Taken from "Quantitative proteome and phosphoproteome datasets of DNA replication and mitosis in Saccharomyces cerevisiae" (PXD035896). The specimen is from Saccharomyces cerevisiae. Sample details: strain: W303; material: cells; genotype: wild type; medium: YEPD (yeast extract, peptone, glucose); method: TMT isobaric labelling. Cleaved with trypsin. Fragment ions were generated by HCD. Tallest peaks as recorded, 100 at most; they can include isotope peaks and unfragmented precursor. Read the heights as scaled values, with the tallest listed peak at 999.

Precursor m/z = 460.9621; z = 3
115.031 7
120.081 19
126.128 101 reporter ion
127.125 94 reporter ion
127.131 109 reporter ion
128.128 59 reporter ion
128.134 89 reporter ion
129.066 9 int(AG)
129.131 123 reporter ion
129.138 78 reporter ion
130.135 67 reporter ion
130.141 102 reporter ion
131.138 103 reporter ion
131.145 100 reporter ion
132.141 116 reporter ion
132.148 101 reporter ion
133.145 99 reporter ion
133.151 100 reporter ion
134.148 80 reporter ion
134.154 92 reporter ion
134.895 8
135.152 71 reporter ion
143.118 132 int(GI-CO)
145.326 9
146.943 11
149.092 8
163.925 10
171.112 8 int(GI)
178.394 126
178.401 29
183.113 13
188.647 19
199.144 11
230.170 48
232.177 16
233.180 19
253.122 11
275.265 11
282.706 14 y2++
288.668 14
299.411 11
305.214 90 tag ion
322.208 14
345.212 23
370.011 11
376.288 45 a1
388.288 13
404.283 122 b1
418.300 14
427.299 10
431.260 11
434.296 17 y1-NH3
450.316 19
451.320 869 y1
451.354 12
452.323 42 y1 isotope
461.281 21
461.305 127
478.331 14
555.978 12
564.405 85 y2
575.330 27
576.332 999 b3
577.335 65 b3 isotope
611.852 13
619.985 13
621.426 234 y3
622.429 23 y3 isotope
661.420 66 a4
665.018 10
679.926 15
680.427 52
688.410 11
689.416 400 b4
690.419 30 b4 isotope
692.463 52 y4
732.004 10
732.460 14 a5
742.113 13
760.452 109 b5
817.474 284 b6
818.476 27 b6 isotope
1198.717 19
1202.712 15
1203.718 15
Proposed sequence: [TMTpro]-VGDLAGIK[TMTpro] [confident, 99%]
Formula: C50[13C]14H111N11[15N]4O17
Calculated monoisotopic mass: 1379.8633 Da
Share of listed intensity explained: 86%
Backbone bonds with an ion: 6 of 7
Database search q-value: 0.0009
Protein match: Alcohol dehydrogenase 3, mitochondrial (ADH3, P07246)
Protein positions: 112-119
Observed mass: 1379.864 Da